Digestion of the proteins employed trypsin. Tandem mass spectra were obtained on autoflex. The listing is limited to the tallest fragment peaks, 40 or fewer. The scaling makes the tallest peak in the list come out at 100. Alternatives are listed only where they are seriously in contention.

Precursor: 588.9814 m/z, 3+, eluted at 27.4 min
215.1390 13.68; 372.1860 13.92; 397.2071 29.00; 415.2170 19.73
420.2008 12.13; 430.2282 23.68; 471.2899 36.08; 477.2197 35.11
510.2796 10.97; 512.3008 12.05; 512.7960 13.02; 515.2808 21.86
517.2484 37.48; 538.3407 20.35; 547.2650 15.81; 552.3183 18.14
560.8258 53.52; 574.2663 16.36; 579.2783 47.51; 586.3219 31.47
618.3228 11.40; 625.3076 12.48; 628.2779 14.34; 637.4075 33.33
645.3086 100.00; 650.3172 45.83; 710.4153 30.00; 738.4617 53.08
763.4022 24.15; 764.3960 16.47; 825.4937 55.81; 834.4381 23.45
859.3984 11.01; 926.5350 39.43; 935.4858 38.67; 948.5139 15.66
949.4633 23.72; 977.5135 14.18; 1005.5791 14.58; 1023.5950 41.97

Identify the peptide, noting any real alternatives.
GAPHNPAPPTSTVIHIR - confident, 99%

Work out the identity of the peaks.
420.2008 -> internal APHN | 477.2197 -> b5 | 512.3008 -> y9++ | 517.2484 -> internal PHNPA | 538.3407 -> y4 | 552.3183 -> y10-NH3++ | 560.8258 -> y10++ | 574.2663 -> b6 | 628.2779 -> b7-NH3 | 637.4075 -> y5 | 645.3086 -> b7 | 738.4617 -> y6 | 825.4937 -> y7 | 926.5350 -> y8 | 1005.5791 -> y9-H2O | 1023.5950 -> y9

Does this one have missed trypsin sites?
No.